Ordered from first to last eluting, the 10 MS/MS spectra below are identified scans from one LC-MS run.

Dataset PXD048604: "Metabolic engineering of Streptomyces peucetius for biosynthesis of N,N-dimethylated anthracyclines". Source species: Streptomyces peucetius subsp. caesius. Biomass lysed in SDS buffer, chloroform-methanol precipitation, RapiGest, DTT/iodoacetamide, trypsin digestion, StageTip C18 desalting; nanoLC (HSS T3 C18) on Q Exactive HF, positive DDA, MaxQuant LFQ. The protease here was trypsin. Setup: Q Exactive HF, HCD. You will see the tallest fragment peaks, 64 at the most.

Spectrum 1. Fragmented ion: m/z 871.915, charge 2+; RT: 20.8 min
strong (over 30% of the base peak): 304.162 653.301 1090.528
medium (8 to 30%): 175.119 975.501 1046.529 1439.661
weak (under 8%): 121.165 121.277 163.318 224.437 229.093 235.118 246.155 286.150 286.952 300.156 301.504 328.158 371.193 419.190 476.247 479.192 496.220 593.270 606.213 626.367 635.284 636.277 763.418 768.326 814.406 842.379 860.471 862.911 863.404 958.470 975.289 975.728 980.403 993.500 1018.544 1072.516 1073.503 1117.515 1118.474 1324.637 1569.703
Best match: DLAAVRHPDDPHDER, 0.99
Elemental formula: C72H111N25O26
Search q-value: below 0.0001
Neutral mass: 1741.815 Da
Assignments:
  653.301 y5
  1090.528 b10
  304.162 y2
  975.501 b9
  175.119 y1
  1439.661 b13
  863.404 parent-NH3^2
  814.406 y14^2
  768.326 y6
  1073.503 b10-NH3
  626.367 b6
  763.418 b7
  235.118 int HP
  636.277 y5-NH3
  980.403 y8
  862.911 parent-H2O^2
  371.193 b4
  860.471 b8
  300.156 b3
  419.190 y3
  958.470 b9-NH3
  286.150 y2-H2O
  1072.516 b10-H2O
  635.284 y5-H2O
  1324.637 b12
  479.192 int PHDE

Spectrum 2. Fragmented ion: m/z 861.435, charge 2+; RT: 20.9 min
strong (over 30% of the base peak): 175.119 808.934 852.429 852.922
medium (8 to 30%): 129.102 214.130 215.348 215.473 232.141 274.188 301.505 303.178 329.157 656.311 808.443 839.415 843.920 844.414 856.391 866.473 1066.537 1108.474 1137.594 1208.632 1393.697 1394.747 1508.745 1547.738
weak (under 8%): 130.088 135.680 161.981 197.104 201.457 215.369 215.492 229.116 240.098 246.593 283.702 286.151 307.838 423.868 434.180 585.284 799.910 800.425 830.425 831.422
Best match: GRDGGAAAAEKTAYVER, 0.90
Elemental formula: C71H116N24O26
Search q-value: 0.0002
Protein's organism: Streptomyces peucetius
Neutral mass: 1720.855 Da
Assignments:
  852.922 parent-NH3^2
  175.119 y1
  852.429 parent-H2O^2
  329.157 b3
  1547.738 b16
  866.473 y7
  856.391 b10
  1393.697 y14
  1137.594 y10
  1066.537 y9
  214.130 b2
  1208.632 y11
  1508.745 y15
  656.311 b8
  585.284 b7
  197.104 b2-NH3
  229.116 int VE
  286.151 y2-H2O

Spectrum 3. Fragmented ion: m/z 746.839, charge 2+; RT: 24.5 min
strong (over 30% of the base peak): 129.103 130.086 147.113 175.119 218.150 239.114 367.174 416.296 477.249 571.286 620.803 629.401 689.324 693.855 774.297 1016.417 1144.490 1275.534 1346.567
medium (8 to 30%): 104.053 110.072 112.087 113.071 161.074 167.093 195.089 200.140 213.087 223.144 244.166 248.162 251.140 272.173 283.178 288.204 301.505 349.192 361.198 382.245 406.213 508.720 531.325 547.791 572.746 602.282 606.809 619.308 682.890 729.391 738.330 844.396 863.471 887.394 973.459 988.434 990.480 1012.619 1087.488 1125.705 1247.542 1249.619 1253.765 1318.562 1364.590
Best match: DSGERNDLEAGMAK, 0.99
Elemental formula: C58H97N19O25S
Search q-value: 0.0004
Protein's organism: Streptomyces peucetius
Neutral mass: 1491.663 Da
Assignments:
  129.103 y1-H2O
  218.150 y2
  147.113 y1
  1144.490 b11
  130.086 y1-NH3
  1016.417 b9
  774.297 b7
  1275.534 b12
  477.249 y5
  1346.567 b13
  689.324 y13^2
  1247.542 a12
  104.053 imm(M)
  406.213 y4
  200.140 y2-H2O
  738.330 parent-NH3^2
  887.394 b8
  349.192 y3
  508.720 b9^2
  112.087 imm(R-NH3)
  988.434 a9
  572.746 b11^2
Probable second peptide in the scan: THQIGQVVPGKVTK [z=2] - b2 239.114, y2 248.162, b3 367.174, y6 629.401, b8 863.471, y10 1012.619, y11 1125.705, y12 1253.765

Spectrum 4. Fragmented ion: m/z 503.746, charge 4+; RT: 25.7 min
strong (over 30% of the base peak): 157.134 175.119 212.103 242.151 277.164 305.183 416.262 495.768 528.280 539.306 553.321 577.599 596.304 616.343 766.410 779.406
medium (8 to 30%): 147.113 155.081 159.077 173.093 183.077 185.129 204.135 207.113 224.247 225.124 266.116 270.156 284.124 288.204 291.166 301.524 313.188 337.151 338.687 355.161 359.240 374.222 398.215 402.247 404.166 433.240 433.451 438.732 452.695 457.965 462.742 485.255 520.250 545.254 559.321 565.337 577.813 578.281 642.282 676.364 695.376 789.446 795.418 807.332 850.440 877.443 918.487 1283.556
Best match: ALPPGVGHDEDEGGQHGAIR, 0.99
Elemental formula: C84H130N28O30
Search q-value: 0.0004
Neutral mass: 2010.955 Da
Assignments:
  416.262 y4
  175.119 y1
  242.151 int GAI
  157.134 a2
  553.321 y5
  577.599 y17^3
  277.164 y5^2
  398.215 y8^2
  359.240 y3
  795.418 y8
  185.129 b2
  545.254 y16^3
  462.742 y9^2
  433.451 y17^4
  1283.556 y12
  520.250 y10^2
  288.204 y2
  642.282 y12^2

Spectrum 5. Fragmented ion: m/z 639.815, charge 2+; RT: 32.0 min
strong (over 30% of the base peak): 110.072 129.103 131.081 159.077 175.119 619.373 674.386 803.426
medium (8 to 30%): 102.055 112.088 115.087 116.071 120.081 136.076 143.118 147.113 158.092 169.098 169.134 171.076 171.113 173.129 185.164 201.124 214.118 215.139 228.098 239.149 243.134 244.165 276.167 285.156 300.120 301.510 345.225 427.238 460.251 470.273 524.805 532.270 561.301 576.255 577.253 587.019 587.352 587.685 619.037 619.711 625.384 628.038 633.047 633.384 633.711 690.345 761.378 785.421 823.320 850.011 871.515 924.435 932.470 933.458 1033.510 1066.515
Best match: SASTEELTDAVR, 0.99
Elemental formula: C51H87N15O23
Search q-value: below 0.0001
Protein's organism: Streptomyces peucetius
Neutral mass: 1277.615 Da
Assignments:
  175.119 y1
  131.081 a2
  803.426 y7
  159.077 b2
  674.386 y6
  561.301 y5
  932.470 y8
  345.225 y3
  158.092 y1-NH3
  1033.510 y9
  460.251 y4
  102.055 imm(E)
  112.088 imm(R-NH3)
  785.421 y7-H2O
  228.098 b3-H2O

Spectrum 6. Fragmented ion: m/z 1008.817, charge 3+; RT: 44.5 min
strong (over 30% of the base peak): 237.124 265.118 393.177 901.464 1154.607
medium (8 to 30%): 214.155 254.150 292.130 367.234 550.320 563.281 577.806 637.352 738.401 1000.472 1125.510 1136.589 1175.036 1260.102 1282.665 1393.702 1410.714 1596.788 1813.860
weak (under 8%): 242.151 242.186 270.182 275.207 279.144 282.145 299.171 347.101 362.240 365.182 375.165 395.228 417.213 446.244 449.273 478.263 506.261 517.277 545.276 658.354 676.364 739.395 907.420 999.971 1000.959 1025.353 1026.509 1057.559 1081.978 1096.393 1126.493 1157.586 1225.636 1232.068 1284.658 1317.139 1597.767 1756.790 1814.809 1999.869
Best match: TYQIGIVSYGEGC[Carbamidomethyl]GEQGAPGVYTSTSSKK, 0.99
Elemental formula: C130H202N34O47S
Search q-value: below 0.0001
Neutral mass: 3023.429 Da
Assignments:
  1154.607 y11
  237.124 a2
  393.177 b3
  901.464 y8
  265.118 b2
  1282.665 y13
  738.401 y7
  637.352 y6
  292.130 int YQ
  214.155 int QI-CO
  577.806 y11^2
  1260.102 y25^2
  1125.510 y22^2
  550.320 y5
  563.281 b5
  1410.714 y14
  254.150 int PGV
  1393.702 y14-NH3
  1596.788 y16
  1175.036 y23^2
  1813.860 y18
  1136.589 y11-H2O
  449.273 y4
  1057.559 y10
  506.261 b4
  242.151 int QI
  299.171 int QIG
  545.276 b5-H2O
  907.420 y18^2
  1225.636 y12
  676.364 b6
  362.240 y3
  478.263 a4
  1081.978 y21^2
  417.213 int PGVY
  270.182 int GIV
  275.207 y2
  658.354 b6-H2O
  375.165 b3-H2O
  347.101 int EGC[Carbamidomethyl]
  365.182 a3

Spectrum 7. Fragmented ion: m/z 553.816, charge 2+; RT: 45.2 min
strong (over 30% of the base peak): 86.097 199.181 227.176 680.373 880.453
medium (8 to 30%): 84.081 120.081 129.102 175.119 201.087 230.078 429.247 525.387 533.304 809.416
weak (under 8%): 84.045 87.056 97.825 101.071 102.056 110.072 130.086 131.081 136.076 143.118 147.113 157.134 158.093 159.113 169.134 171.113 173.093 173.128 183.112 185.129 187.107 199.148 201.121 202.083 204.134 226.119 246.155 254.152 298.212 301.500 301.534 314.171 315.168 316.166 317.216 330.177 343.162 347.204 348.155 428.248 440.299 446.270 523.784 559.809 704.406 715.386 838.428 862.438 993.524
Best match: LLAEFSVTAR, 0.99
Elemental formula: C50H83N13O15
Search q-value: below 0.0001
Protein's organism: Streptomyces peucetius
Neutral mass: 1105.617 Da
Assignments:
  86.097 imm(L/I)
  199.181 a2
  880.453 y8
  227.176 b2
  680.373 y6
  809.416 y7
  120.081 imm(F)
  533.304 y5
  175.119 y1
  429.247 y4-NH3
  201.087 int AE
  173.093 int TA
  185.129 int LA
  347.204 y3
  84.045 imm(E-H2O)
  158.093 y1-NH3
  298.212 b3
  446.270 y4
  157.134 int LA-CO
  159.113 int SV-CO
  862.438 y8-H2O
  330.177 y3-NH3
  348.155 int AEF
  314.171 int LAE
  102.056 imm(E)
  187.107 int SV
  246.155 y2

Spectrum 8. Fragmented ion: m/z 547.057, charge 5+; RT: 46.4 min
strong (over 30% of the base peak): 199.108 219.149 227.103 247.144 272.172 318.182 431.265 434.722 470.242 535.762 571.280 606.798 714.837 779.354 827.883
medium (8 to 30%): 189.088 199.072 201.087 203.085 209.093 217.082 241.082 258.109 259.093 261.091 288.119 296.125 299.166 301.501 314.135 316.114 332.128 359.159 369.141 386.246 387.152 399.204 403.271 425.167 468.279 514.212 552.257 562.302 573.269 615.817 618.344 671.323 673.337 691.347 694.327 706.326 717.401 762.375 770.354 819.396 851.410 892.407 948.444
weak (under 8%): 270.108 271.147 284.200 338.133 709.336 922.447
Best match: FVALMEAGEEPESEAAMAAAEEHRR, 0.99
Elemental formula: C114H179N33O41S2
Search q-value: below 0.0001
Neutral mass: 2730.249 Da
Assignments:
  714.837 y13^2
  470.242 y8^2
  606.798 y11^2
  535.762 y9^2
  571.280 y10^2
  318.182 b3
  827.883 y15^2
  227.103 int EP
  219.149 a2
  247.144 b2
  434.722 y7^2
  199.108 int EP-CO
  779.354 y14^2
  431.265 b4
  671.323 y12^2
  673.337 b6-H2O
  296.125 int PES-H2O
  691.347 b6
  562.302 b5
  552.257 y15^3
  403.271 a4
  261.091 int ME
  770.354 y14-H2O^2
  706.326 y13-NH3^2
  314.135 int PES
  468.279 y3
  851.410 y7-NH3
  199.072 int ES-H2O
  387.152 int EAGE
  258.109 int EAG
  316.114 int GEE
  217.082 int ES
  209.093 int EP-H2O
  241.082 int EE-H2O
  203.085 int AM
  201.087 int EA
  332.128 int MEA
  259.093 int EE
  288.119 int SEA
  948.444 b9
  819.396 b8
  892.407 y16^2
  399.204 y6^2
  359.159 int SEAA
  189.088 int ES-CO
  762.375 b7
  299.166 y4^2
  514.212 int PESEA
  709.336 y5-NH3
  270.108 int SEA-H2O
  922.447 y8-NH3

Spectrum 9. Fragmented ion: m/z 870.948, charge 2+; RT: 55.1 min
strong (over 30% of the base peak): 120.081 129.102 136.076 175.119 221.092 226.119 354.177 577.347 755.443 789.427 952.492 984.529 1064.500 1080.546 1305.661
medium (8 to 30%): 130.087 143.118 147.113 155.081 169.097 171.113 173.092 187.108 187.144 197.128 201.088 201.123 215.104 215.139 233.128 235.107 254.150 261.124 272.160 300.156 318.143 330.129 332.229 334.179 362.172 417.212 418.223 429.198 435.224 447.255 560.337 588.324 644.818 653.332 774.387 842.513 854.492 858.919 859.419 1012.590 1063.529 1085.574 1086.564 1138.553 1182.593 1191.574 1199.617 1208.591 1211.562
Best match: VAEELNTPLGEAVGWR, 0.98
Elemental formula: C77H121N21O25
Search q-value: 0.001
Neutral mass: 1739.881 Da
Assignments:
  1305.661 b13-H2O
  984.529 y9
  175.119 y1
  1199.617 y11
  171.113 b2
  418.223 y3
  143.118 a2
  272.160 a3
  1085.574 y10
  588.324 y5
  774.387 y7
  300.156 b3
  330.129 int AEE
  429.198 b4
  1182.593 y11-NH3
Probable second peptide in the scan: YGLTPQQYPDFAALR [z=2] - b2 221.092, b3 334.179, b4 435.224, y5 577.347, y7 789.427, y8 952.492, y9 1080.546

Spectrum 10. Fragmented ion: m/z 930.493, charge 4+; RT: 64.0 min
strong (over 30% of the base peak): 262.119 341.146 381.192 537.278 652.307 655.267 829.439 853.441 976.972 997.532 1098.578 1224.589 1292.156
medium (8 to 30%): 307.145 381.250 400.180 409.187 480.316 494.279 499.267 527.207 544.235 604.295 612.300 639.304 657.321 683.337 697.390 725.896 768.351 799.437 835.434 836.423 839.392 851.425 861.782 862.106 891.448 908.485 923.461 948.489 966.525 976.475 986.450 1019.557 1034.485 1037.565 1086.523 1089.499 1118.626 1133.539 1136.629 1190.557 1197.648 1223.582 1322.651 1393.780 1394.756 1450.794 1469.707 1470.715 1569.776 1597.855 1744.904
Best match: VGQDVGTPVIAVPGADGEQIAFFGPVVTPAPKGEEAAK, 0.90
Elemental formula: C168H264N42O53
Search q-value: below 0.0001
Protein's organism: Streptomyces peucetius
Neutral mass: 3717.943 Da
Assignments:
  997.532 y10
  1098.578 y11
  853.441 b9
  1292.156 y26^2
  829.439 y8
  341.146 int PGAD
  1450.794 y15
  1197.648 y12
  725.896 y15^2
  527.207 int PGADGE
  1037.565 b11
  639.304 b7-H2O
  908.485 y18^2
  657.321 b7
  381.250 int PVIA
  966.525 b10
  836.423 b9-NH3
  499.267 y10^2
  1597.855 y16
  1019.557 b11-H2O
  1393.780 y14
  1136.629 b12
  612.300 int PKGEEA
  1118.626 b12-H2O
  861.782 y26^3
  799.437 y16^2
  835.434 b9-H2O
  697.390 y14^2
  400.180 b4
  480.316 int PVIAV
  604.295 y6
  1744.904 y17